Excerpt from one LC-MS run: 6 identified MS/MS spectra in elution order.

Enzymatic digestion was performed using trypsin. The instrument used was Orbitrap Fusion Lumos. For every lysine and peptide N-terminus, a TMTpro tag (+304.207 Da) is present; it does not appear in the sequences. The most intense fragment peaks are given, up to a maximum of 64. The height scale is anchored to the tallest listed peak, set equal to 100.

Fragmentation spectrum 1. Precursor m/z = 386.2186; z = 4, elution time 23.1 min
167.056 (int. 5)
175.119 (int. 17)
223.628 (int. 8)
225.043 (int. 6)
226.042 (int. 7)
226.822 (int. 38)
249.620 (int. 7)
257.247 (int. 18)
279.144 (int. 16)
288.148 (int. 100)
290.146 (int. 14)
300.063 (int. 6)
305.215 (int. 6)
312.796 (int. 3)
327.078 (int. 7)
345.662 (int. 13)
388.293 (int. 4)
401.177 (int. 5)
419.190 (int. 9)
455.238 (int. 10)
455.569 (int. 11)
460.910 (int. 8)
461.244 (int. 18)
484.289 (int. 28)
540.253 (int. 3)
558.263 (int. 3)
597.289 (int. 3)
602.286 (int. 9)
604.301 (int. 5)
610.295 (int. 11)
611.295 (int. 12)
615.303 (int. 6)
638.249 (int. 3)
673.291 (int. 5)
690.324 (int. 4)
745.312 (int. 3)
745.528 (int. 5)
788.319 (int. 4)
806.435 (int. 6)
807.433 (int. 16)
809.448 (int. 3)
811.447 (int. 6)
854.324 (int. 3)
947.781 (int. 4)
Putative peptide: KDDERDR 99%
Precursor error: -0.1 ppm
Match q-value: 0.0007
Ion assignments:
167.056 (int. 5) "?"
175.119 (int. 17) "y1"
223.628 (int. 8) "y3 2+"
225.043 (int. 6) "?"
226.042 (int. 7) "?"
226.822 (int. 38) "?"
249.620 (int. 7) "?"
257.247 (int. 18) "?"
279.144 (int. 16) "y4-H2O 2+"
288.148 (int. 100) "y4 2+"
290.146 (int. 14) "y2"
300.063 (int. 6) "?"
305.215 (int. 6) "intact tag"
312.796 (int. 3) "?"
327.078 (int. 7) "?"
345.662 (int. 13) "y5 2+"
388.293 (int. 4) "?"
401.177 (int. 5) "internal DER"
419.190 (int. 9) "?"
455.238 (int. 10) "?"
455.569 (int. 11) "?"
460.910 (int. 8) "?"
461.244 (int. 18) "?"
484.289 (int. 28) "b3 2+"
540.253 (int. 3) "?"
558.263 (int. 3) "y4-NH3"
597.289 (int. 3) "?"
602.286 (int. 9) "?"
604.301 (int. 5) "?"
610.295 (int. 11) "?"
611.295 (int. 12) "?"
615.303 (int. 6) "?"
638.249 (int. 3) "?"
673.291 (int. 5) "y5-NH3"
690.324 (int. 4) "y5"
745.312 (int. 3) "?"
745.528 (int. 5) "?"
788.319 (int. 4) "y6-NH3"
806.435 (int. 6) "?"
807.433 (int. 16) "?"
809.448 (int. 3) "?"
811.447 (int. 6) "?"
854.324 (int. 3) "?"
947.781 (int. 4) "?"

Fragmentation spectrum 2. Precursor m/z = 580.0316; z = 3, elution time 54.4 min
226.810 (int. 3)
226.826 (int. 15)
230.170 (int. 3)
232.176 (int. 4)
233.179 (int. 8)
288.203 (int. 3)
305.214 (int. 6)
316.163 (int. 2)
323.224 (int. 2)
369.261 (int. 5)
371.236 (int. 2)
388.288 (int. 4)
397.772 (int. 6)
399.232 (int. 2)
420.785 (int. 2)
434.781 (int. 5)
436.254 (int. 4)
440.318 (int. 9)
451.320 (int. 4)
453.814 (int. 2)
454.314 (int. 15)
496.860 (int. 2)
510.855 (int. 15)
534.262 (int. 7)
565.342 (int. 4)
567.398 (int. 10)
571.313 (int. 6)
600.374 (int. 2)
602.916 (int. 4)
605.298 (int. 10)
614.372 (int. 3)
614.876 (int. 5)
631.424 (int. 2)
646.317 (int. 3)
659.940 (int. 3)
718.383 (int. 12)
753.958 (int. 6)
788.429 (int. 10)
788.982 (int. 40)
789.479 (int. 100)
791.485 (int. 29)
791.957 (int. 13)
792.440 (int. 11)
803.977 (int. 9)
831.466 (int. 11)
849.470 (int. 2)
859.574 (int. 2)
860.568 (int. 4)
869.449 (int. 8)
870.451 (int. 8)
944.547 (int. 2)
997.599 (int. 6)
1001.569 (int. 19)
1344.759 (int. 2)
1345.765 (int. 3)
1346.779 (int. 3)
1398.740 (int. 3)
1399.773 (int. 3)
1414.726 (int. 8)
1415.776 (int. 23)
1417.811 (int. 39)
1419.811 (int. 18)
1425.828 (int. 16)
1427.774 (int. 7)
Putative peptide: KGIILAGGSGTR 99%
Precursor error: -1.6 ppm
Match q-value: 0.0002
Ion assignments:
226.810 (int. 3) "?"
226.826 (int. 15) "?"
230.170 (int. 3) "?"
232.176 (int. 4) "?"
233.179 (int. 8) "?"
288.203 (int. 3) "?"
305.214 (int. 6) "intact tag"
316.163 (int. 2) "y3-NH3"
323.224 (int. 2) "?"
369.261 (int. 5) "b1 2+"
371.236 (int. 2) "?"
388.288 (int. 4) "?"
397.772 (int. 6) "b2 2+"
399.232 (int. 2) "?"
420.785 (int. 2) "?"
434.781 (int. 5) "?"
436.254 (int. 4) "?"
440.318 (int. 9) "?"
451.320 (int. 4) "?"
453.814 (int. 2) "?"
454.314 (int. 15) "b3 2+"
496.860 (int. 2) "?"
510.855 (int. 15) "b4 2+"
534.262 (int. 7) "y6"
565.342 (int. 4) "?"
567.398 (int. 10) "b5 2+"
571.313 (int. 6) "?"
600.374 (int. 2) "?"
602.916 (int. 4) "b6 2+"
605.298 (int. 10) "y7"
614.372 (int. 3) "?"
614.876 (int. 5) "?"
631.424 (int. 2) "b7 2+"
646.317 (int. 3) "?"
659.940 (int. 3) "b8 2+"
718.383 (int. 12) "y8"
753.958 (int. 6) "?"
788.429 (int. 10) "?"
788.982 (int. 40) "?"
789.479 (int. 100) "?"
791.485 (int. 29) "?"
791.957 (int. 13) "?"
792.440 (int. 11) "?"
803.977 (int. 9) "?"
831.466 (int. 11) "y9"
849.470 (int. 2) "?"
859.574 (int. 2) "?"
860.568 (int. 4) "?"
869.449 (int. 8) "?"
870.451 (int. 8) "?"
944.547 (int. 2) "y10"
997.599 (int. 6) "?"
1001.569 (int. 19) "y11"
1344.759 (int. 2) "?"
1345.765 (int. 3) "?"
1346.779 (int. 3) "?"
1398.740 (int. 3) "?"
1399.773 (int. 3) "?"
1414.726 (int. 8) "?"
1415.776 (int. 23) "?"
1417.811 (int. 39) "?"
1419.811 (int. 18) "?"
1425.828 (int. 16) "?"
1427.774 (int. 7) "?"

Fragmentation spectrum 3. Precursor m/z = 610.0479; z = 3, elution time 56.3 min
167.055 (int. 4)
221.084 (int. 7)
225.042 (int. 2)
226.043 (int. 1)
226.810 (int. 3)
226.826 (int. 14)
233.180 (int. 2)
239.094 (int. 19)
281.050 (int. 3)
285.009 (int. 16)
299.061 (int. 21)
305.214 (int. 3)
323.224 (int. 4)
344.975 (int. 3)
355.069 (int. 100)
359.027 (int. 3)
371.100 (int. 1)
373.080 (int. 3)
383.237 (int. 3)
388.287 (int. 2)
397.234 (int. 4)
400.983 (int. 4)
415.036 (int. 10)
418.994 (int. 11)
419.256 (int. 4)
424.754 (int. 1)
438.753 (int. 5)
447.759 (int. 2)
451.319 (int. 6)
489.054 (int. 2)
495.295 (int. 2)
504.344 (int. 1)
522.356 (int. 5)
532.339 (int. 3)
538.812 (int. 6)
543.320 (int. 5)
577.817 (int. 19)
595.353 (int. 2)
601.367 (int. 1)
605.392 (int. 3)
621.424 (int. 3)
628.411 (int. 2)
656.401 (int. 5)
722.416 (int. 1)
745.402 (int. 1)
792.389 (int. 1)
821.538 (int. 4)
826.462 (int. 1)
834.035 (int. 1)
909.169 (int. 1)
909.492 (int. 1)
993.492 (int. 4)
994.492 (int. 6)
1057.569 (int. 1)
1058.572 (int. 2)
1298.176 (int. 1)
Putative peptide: THLHTLSLVAK 90%
Precursor error: -0.5 ppm
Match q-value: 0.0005
Ion assignments:
167.055 (int. 4) "?"
221.084 (int. 7) "?"
225.042 (int. 2) "?"
226.043 (int. 1) "?"
226.810 (int. 3) "?"
226.826 (int. 14) "?"
233.180 (int. 2) "?"
239.094 (int. 19) "?"
281.050 (int. 3) "?"
285.009 (int. 16) "?"
299.061 (int. 21) "?"
305.214 (int. 3) "intact tag"
323.224 (int. 4) "?"
344.975 (int. 3) "?"
355.069 (int. 100) "?"
359.027 (int. 3) "?"
371.100 (int. 1) "?"
373.080 (int. 3) "?"
383.237 (int. 3) "?"
388.287 (int. 2) "?"
397.234 (int. 4) "b4 2+"
400.983 (int. 4) "?"
415.036 (int. 10) "?"
418.994 (int. 11) "?"
419.256 (int. 4) "?"
424.754 (int. 1) "?"
438.753 (int. 5) "b5-H2O 2+"
447.759 (int. 2) "b5 2+"
451.319 (int. 6) "y1"
489.054 (int. 2) "?"
495.295 (int. 2) "b6-H2O 2+"
504.344 (int. 1) "y2-H2O"
522.356 (int. 5) "y2"
532.339 (int. 3) "?"
538.812 (int. 6) "b7-H2O 2+"
543.320 (int. 5) "b2"
577.817 (int. 19) "?"
595.353 (int. 2) "b8-H2O 2+"
601.367 (int. 1) "?"
605.392 (int. 3) "?"
621.424 (int. 3) "y3"
628.411 (int. 2) "a3"
656.401 (int. 5) "b3"
722.416 (int. 1) "?"
745.402 (int. 1) "?"
792.389 (int. 1) "?"
821.538 (int. 4) "y5"
826.462 (int. 1) "?"
834.035 (int. 1) "?"
909.169 (int. 1) "?"
909.492 (int. 1) "?"
993.492 (int. 4) "?"
994.492 (int. 6) "?"
1057.569 (int. 1) "?"
1058.572 (int. 2) "?"
1298.176 (int. 1) "?"

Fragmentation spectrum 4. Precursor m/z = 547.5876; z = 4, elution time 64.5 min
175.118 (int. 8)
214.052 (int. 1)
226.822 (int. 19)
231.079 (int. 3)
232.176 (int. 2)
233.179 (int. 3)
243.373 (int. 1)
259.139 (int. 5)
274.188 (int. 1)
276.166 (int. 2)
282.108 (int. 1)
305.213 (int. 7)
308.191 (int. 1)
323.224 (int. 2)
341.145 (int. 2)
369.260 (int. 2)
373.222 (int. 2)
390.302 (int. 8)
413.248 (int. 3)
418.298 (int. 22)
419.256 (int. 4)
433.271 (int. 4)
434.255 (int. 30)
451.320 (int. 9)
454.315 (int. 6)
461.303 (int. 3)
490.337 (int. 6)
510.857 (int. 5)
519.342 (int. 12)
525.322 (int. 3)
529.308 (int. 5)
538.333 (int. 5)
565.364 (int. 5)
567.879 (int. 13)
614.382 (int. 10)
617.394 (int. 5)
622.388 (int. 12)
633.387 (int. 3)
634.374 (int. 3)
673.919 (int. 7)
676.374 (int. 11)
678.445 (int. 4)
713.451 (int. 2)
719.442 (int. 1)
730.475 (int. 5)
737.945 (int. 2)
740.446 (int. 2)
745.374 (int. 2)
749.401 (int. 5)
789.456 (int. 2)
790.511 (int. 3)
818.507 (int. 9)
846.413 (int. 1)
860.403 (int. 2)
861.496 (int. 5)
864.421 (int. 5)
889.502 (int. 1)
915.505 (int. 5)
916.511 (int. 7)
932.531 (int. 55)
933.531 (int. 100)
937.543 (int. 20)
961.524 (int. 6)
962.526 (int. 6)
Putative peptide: KLGLNPDQVYK 90%
Precursor error: -1.5 ppm
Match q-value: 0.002
Ion assignments:
175.118 (int. 8) "?"
214.052 (int. 1) "?"
226.822 (int. 19) "?"
231.079 (int. 3) "?"
232.176 (int. 2) "?"
233.179 (int. 3) "?"
243.373 (int. 1) "?"
259.139 (int. 5) "?"
274.188 (int. 1) "?"
276.166 (int. 2) "?"
282.108 (int. 1) "?"
305.213 (int. 7) "intact tag"
308.191 (int. 1) "?"
323.224 (int. 2) "?"
341.145 (int. 2) "?"
369.260 (int. 2) "b1 2+"
373.222 (int. 2) "?"
390.302 (int. 8) "?"
413.248 (int. 3) "?"
418.298 (int. 22) "?"
419.256 (int. 4) "?"
433.271 (int. 4) "?"
434.255 (int. 30) "?"
451.320 (int. 9) "y1"
454.315 (int. 6) "b3 2+"
461.303 (int. 3) "?"
490.337 (int. 6) "?"
510.857 (int. 5) "b4 2+"
519.342 (int. 12) "?"
525.322 (int. 3) "?"
529.308 (int. 5) "?"
538.333 (int. 5) "?"
565.364 (int. 5) "?"
567.879 (int. 13) "b5 2+"
614.382 (int. 10) "y2"
617.394 (int. 5) "?"
622.388 (int. 12) "?"
633.387 (int. 3) "?"
634.374 (int. 3) "?"
673.919 (int. 7) "b7 2+"
676.374 (int. 11) "?"
678.445 (int. 4) "?"
713.451 (int. 2) "y3"
719.442 (int. 1) "?"
730.475 (int. 5) "?"
737.945 (int. 2) "b8 2+"
740.446 (int. 2) "?"
745.374 (int. 2) "?"
749.401 (int. 5) "?"
789.456 (int. 2) "?"
790.511 (int. 3) "?"
818.507 (int. 9) "?"
846.413 (int. 1) "?"
860.403 (int. 2) "?"
861.496 (int. 5) "?"
864.421 (int. 5) "?"
889.502 (int. 1) "?"
915.505 (int. 5) "?"
916.511 (int. 7) "?"
932.531 (int. 55) "?"
933.531 (int. 100) "?"
937.543 (int. 20) "?"
961.524 (int. 6) "?"
962.526 (int. 6) "?"
Probably mixed in: IFGPVTR, charge 2, m/z 547.34; its peaks: 175.118 [y1]; 276.166 [y2]; 529.308 [y5]; 565.364 [b2]; 622.388 [b3]; 676.374 [y6]; 719.442 [b4]; 818.507 [b5]

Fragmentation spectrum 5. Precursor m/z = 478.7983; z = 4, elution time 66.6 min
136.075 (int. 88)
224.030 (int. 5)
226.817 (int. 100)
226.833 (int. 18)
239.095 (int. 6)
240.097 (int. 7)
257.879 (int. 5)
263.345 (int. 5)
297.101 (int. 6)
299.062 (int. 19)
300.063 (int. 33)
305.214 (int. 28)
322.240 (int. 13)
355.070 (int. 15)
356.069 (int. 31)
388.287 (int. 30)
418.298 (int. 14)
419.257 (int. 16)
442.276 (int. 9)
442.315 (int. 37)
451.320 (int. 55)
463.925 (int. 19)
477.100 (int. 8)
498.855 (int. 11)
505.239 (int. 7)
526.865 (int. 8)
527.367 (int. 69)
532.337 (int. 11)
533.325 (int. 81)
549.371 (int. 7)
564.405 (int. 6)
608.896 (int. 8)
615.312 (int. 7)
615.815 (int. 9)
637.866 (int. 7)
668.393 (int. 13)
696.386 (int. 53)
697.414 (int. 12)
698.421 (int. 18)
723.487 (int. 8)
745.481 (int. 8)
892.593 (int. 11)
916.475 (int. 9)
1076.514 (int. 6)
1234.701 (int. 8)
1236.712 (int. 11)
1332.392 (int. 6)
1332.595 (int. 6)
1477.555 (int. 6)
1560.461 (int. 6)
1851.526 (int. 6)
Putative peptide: LDYYGLKK 99%
Precursor error: -0.5 ppm
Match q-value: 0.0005
Ion assignments:
136.075 (int. 88) "immonium Y"
224.030 (int. 5) "?"
226.817 (int. 100) "?"
226.833 (int. 18) "?"
239.095 (int. 6) "?"
240.097 (int. 7) "?"
257.879 (int. 5) "?"
263.345 (int. 5) "?"
297.101 (int. 6) "?"
299.062 (int. 19) "?"
300.063 (int. 33) "?"
305.214 (int. 28) "intact tag"
322.240 (int. 13) "?"
355.070 (int. 15) "?"
356.069 (int. 31) "?"
388.287 (int. 30) "?"
418.298 (int. 14) "b1"
419.257 (int. 16) "?"
442.276 (int. 9) "?"
442.315 (int. 37) "y2 2+"
451.320 (int. 55) "y1"
463.925 (int. 19) "?"
477.100 (int. 8) "?"
498.855 (int. 11) "y3 2+"
505.239 (int. 7) "?"
526.865 (int. 8) "?"
527.367 (int. 69) "y4 2+"
532.337 (int. 11) "?"
533.325 (int. 81) "b2"
549.371 (int. 7) "?"
564.405 (int. 6) "?"
608.896 (int. 8) "y5 2+"
615.312 (int. 7) "?"
615.815 (int. 9) "?"
637.866 (int. 7) "?"
668.393 (int. 13) "a3"
696.386 (int. 53) "b3"
697.414 (int. 12) "?"
698.421 (int. 18) "?"
723.487 (int. 8) "?"
745.481 (int. 8) "?"
892.593 (int. 11) "?"
916.475 (int. 9) "b5"
1076.514 (int. 6) "?"
1234.701 (int. 8) "?"
1236.712 (int. 11) "?"
1332.392 (int. 6) "?"
1332.595 (int. 6) "?"
1477.555 (int. 6) "?"
1560.461 (int. 6) "?"
1851.526 (int. 6) "?"

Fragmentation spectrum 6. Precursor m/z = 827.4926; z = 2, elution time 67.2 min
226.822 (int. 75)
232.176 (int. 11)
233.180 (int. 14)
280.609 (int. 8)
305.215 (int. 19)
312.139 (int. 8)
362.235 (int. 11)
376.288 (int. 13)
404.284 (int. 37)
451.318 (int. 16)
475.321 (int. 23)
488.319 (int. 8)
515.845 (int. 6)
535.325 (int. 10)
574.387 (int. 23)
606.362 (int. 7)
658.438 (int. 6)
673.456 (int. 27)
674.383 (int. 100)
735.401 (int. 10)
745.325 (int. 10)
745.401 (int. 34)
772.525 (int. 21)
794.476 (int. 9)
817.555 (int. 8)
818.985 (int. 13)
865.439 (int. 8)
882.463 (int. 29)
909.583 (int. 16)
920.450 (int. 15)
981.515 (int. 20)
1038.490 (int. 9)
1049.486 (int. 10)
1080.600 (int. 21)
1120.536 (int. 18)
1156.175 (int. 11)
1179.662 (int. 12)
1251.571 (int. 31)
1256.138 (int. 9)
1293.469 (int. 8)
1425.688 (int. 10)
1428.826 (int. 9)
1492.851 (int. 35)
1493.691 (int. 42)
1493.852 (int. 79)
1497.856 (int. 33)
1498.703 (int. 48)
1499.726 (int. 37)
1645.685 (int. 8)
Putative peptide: GLVVVHPMTALGR 99%
Precursor error: -0.9 ppm
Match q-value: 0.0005
Ion assignments:
226.822 (int. 75) "?"
232.176 (int. 11) "?"
233.180 (int. 14) "?"
280.609 (int. 8) "?"
305.215 (int. 19) "intact tag"
312.139 (int. 8) "?"
362.235 (int. 11) "b1"
376.288 (int. 13) "?"
404.284 (int. 37) "?"
451.318 (int. 16) "?"
475.321 (int. 23) "b2"
488.319 (int. 8) "?"
515.845 (int. 6) "?"
535.325 (int. 10) "?"
574.387 (int. 23) "b3"
606.362 (int. 7) "?"
658.438 (int. 6) "?"
673.456 (int. 27) "b4"
674.383 (int. 100) "?"
735.401 (int. 10) "?"
745.325 (int. 10) "?"
745.401 (int. 34) "y7"
772.525 (int. 21) "b5"
794.476 (int. 9) "?"
817.555 (int. 8) "?"
818.985 (int. 13) "parent-NH3 2+"
865.439 (int. 8) "y8-NH3"
882.463 (int. 29) "y8"
909.583 (int. 16) "b6"
920.450 (int. 15) "?"
981.515 (int. 20) "?"
1038.490 (int. 9) "?"
1049.486 (int. 10) "?"
1080.600 (int. 21) "y10"
1120.536 (int. 18) "?"
1156.175 (int. 11) "?"
1179.662 (int. 12) "y11"
1251.571 (int. 31) "?"
1256.138 (int. 9) "?"
1293.469 (int. 8) "?"
1425.688 (int. 10) "?"
1428.826 (int. 9) "?"
1492.851 (int. 35) "?"
1493.691 (int. 42) "?"
1493.852 (int. 79) "?"
1497.856 (int. 33) "?"
1498.703 (int. 48) "?"
1499.726 (int. 37) "?"
1645.685 (int. 8) "?"
Probably mixed in: VMAEMDGETIVR, charge 2, m/z 827.93; its peaks: 488.319 [y4]; 535.325 [b2]; 606.362 [b3]; 674.383 [y6]; 735.401 [b4]; 920.450 [y8]; 1038.490 [b7]; 1049.486 [y9]; 1120.536 [y10]; 1251.571 [y11]